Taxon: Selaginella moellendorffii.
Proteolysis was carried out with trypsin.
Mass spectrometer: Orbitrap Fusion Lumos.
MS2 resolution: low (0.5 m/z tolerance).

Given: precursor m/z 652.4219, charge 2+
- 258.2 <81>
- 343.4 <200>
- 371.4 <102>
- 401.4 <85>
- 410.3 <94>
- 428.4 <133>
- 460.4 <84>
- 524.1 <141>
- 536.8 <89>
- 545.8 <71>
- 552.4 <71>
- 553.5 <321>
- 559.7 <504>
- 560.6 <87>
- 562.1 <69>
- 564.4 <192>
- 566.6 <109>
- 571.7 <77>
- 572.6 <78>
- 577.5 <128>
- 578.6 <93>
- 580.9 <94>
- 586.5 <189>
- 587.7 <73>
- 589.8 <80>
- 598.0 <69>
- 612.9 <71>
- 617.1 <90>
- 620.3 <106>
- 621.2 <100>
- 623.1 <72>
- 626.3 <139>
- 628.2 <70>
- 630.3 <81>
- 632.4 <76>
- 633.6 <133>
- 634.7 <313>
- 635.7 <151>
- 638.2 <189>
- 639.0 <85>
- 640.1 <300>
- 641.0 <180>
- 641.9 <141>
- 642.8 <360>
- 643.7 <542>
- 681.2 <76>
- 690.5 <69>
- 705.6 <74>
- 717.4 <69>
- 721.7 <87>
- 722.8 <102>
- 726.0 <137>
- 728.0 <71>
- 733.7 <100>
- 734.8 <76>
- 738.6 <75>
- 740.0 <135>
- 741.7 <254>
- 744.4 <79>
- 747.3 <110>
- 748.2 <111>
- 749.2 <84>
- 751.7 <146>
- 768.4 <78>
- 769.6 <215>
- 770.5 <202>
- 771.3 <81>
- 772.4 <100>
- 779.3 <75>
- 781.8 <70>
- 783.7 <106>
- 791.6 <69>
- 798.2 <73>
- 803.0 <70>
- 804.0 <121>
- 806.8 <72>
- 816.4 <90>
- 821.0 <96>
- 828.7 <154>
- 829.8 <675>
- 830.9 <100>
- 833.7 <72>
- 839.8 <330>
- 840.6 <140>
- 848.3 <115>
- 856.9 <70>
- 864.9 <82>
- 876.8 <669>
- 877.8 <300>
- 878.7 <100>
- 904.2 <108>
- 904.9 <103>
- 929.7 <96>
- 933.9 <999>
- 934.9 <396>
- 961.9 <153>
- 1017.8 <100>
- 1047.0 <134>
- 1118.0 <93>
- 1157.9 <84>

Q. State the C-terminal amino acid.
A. Lysine, written K.

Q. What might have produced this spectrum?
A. SVAIGPLLPLPVK
Confidence: 0.99
Also possible: none close

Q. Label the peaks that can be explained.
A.
- 343.4: y3
- 553.5: y5
- 876.8: y8
- 933.9: y9
- 1047.0: y10
- 524.1: y10++
- 1118.0: y11
- 559.7: y11++
- 258.2: b3
- 371.4: b4
- 428.4: b5
- 751.7: b8
- 961.9: b10
- 1157.9: b12
- 410.3: b5-H2O
- 733.7: b8-H2O
- 643.7: p-H2O++
- 877.8: y8 iso1
- 934.9: y9 iso1